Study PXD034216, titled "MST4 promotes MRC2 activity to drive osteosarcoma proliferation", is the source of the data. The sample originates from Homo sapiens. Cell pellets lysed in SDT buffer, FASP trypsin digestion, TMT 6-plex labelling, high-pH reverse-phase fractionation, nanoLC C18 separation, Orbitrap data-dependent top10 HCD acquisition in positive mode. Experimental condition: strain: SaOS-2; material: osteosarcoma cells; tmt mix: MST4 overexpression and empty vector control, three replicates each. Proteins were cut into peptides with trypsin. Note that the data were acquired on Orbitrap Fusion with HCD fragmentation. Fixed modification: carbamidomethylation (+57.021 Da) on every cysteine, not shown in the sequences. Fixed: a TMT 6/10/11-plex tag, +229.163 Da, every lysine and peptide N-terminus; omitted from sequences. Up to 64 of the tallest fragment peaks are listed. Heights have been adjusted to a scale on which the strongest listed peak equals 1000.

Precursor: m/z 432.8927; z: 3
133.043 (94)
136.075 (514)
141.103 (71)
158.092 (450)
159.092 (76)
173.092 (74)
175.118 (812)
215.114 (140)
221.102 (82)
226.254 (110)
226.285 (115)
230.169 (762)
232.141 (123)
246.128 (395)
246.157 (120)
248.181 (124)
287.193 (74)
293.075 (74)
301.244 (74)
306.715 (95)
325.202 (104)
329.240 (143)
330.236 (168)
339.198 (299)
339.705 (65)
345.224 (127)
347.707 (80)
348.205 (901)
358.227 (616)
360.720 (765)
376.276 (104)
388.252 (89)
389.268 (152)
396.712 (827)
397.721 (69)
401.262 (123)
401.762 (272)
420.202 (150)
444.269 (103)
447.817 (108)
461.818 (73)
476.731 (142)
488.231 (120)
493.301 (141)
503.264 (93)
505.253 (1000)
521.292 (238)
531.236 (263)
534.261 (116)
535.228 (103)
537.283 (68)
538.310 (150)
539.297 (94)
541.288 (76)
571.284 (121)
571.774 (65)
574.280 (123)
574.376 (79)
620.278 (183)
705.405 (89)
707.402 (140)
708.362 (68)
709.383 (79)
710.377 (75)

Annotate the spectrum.
imm(C(cam)) (133.043); imm(Y) (136.075); y1-NH3 (158.092); y1 (175.118); y2-NH3 (215.114); intact tag (230.169); y2 (232.141); b1 (287.193); a2 (330.236); b4++ (339.198); y3 (345.224); b2 (358.227); b5++ (396.712); b6++ (476.731); y4-NH3 (488.231); a3 (493.301); y4 (505.253); b3 (521.292); y5 (620.278)

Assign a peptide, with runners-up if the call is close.
1. GAYRDCLGR 0.99

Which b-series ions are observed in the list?
b1, b2, b3, b4, b5 and b6.

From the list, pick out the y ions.
y1, y2, y3, y4 and y5.

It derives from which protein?
Plectin (PLEC, Q15149), residues 725 to 733.

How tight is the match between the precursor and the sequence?
Theoretical m/z = 432.8942, thus error = -3.4 ppm.